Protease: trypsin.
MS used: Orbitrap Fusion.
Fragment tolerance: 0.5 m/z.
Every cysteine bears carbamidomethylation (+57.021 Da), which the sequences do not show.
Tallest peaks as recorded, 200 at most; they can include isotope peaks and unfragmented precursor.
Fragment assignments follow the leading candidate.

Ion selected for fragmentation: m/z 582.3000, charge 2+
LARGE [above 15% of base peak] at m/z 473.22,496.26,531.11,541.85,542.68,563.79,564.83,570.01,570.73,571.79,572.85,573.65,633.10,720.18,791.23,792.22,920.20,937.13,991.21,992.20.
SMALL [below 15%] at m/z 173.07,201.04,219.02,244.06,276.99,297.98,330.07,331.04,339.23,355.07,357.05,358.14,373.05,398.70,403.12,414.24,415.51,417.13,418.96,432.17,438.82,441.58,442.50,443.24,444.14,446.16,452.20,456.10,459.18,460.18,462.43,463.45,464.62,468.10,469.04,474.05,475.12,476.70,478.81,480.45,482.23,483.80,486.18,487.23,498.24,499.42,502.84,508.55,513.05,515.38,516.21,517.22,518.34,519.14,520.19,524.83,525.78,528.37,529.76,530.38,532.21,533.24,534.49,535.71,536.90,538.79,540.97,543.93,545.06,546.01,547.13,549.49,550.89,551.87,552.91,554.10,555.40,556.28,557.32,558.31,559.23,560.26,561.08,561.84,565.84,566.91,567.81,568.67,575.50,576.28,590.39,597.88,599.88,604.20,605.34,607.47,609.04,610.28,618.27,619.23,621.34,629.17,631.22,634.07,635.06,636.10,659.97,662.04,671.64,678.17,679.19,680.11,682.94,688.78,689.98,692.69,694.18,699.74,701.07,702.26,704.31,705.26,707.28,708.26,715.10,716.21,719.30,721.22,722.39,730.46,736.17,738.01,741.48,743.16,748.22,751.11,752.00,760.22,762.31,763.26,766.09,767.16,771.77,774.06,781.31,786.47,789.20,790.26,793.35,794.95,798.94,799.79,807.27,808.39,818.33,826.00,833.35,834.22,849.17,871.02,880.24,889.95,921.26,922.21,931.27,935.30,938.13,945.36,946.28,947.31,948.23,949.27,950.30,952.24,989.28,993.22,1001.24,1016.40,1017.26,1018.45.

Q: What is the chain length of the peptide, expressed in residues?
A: 11 amino acid residues.

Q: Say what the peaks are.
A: y3 (357.05) | y4 (486.18) | y5 (633.10) | y6 (704.31) | y7 (791.23) | y8 (920.20) | y9 (991.21) | y9^2+ (496.26) | b4 (373.05) | b6 (531.11) | b7 (678.17) | b8 (807.27) | b7-H2O (659.97) | precursor-H2O^2+ (572.85) | y3 iso1 (358.14) | b6 iso1 (532.21) | y5 iso1 (634.07) | b8 iso1 (808.39) | y9 iso1 (992.20)

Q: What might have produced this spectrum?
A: TAAESAFEPLK
Certainty: 0.99

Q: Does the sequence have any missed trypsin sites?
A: The peptide contains none.